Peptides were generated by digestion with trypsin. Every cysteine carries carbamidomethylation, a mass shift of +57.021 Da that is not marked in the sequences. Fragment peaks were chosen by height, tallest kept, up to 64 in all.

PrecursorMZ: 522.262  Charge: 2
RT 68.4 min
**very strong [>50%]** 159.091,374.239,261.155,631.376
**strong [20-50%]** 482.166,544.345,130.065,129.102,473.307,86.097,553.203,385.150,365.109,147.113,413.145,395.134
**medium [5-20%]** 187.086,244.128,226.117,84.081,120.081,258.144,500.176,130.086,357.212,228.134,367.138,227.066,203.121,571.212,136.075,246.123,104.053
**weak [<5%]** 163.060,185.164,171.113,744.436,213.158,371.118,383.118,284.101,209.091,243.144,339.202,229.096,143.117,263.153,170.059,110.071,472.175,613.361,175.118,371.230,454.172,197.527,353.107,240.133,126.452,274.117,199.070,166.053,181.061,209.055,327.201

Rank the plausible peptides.
[Gln->pyro-Glu]-QDWSAVLNK (high)

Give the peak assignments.
147.113 -> y1 | 261.155 -> y2 | 374.239 -> y3 | 473.307 -> y4 | 544.345 -> y5 | 631.376 -> y6 | 227.066 -> b2 | 413.145 -> b3 | 500.176 -> b4 | 571.212 -> b5 | 129.102 -> y1-H2O | 130.086 -> y1-NH3 | 243.144 -> y2-H2O | 244.128 -> y2-NH3 | 357.212 -> y3-NH3 | 613.361 -> y6-H2O | 209.055 -> b2-H2O | 395.134 -> b3-H2O | 482.166 -> b4-H2O | 553.203 -> b5-H2O | 199.070 -> a2 | 385.150 -> a3 | 143.117 -> int(AV-CO) | 171.113 -> int(AV) | 185.164 -> int(VL-CO) | 213.158 -> int(VL) | 228.134 -> int(LN) | 240.133 -> int(SAV-H2O) | 246.123 -> int(WS-CO) | 258.144 -> int(SAV) | 274.117 -> int(WS) | 327.201 -> int(VLN) | 371.230 -> int(SAVL) | 84.081 -> immonium K-NH3 | 86.097 -> immonium L/I | 159.091 -> immonium W

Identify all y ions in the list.
y1, y2, y3, y4, y5 and y6.